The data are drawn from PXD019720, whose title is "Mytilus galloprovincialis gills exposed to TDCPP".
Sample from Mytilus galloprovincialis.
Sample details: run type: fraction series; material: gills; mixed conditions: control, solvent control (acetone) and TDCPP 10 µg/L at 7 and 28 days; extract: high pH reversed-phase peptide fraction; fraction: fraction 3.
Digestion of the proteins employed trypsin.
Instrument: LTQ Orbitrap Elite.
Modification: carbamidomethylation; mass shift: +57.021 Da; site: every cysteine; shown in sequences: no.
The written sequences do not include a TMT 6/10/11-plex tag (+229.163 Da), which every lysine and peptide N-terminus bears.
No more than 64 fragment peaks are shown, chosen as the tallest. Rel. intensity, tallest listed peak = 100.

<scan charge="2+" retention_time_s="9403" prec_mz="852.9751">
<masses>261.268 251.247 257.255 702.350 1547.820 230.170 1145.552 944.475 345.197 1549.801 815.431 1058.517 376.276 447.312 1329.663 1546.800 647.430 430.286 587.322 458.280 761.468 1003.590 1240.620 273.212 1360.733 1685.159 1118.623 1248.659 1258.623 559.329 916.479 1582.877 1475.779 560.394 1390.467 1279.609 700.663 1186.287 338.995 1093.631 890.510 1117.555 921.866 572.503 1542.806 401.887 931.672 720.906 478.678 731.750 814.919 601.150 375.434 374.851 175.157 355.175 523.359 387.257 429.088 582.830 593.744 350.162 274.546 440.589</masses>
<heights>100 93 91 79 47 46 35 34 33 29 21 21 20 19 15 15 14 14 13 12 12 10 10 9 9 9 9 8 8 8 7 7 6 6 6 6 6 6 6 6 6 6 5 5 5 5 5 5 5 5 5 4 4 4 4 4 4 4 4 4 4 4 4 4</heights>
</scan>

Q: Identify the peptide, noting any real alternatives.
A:
- DIEDLENSLAK	0.99

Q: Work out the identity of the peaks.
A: 230.170 is tag ion, 345.197 is b1, 376.276 is y1, 430.286 is a2, 447.312 is y2, 458.280 is b2, 559.329 is a3, 560.394 is y3, 587.322 is b3, 647.430 is y4, 702.350 is b4, 761.468 is y5, 815.431 is b5, 890.510 is y6, 916.479 is a6, 944.475 is b6, 1003.590 is y7, 1058.517 is b7, 1117.555 is a8, 1118.623 is y8, 1145.552 is b8, 1240.620 is b9-H2O, 1258.623 is b9, 1329.663 is b10

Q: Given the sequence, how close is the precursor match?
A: The calculated m/z comes out at 852.9746, for an error of +0.5 ppm.

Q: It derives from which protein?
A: Myosin heavy chain 6/7 (MGAL_10B051510, A0A8B6GIC2), residues 955 to 965 (other genes whose proteins hold it: 1).

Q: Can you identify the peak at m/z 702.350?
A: m/z: 702.350 | Ion: b4 | Description: the first 4 residues (DIED), charge 1+